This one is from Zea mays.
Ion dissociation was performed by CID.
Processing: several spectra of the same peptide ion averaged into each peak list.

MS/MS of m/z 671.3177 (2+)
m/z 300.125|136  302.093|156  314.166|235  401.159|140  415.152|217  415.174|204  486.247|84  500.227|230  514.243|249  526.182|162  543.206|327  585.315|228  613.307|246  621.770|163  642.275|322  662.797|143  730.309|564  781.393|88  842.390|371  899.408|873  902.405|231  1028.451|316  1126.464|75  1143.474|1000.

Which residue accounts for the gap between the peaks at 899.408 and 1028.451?
The match is glutamate (E): gap 129.043, residue mass 129.043.

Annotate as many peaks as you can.
300.125: y3 +GSH, 415.152: y4 +D, 543.206: y5 +Q, 642.275: y6 +V, 842.390: y8 +IS, 899.408: y9 +G, 1028.451: y10 +E, 1143.474: y11 +D, 621.770: y12(2+) +V, 314.166: b3 +VVD, 500.227: b5 +EG, 613.307: b6 +I, 526.182: y5-17, 1126.464: y11-17, 781.393: b8-18, 585.315: a6, 662.797: precursor-17(2+), 302.093: int. DEG, 401.159: int. VDEG, 415.174: int. DEGI

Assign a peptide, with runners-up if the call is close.
VVDEGISVQDGSH (prob. 0.99)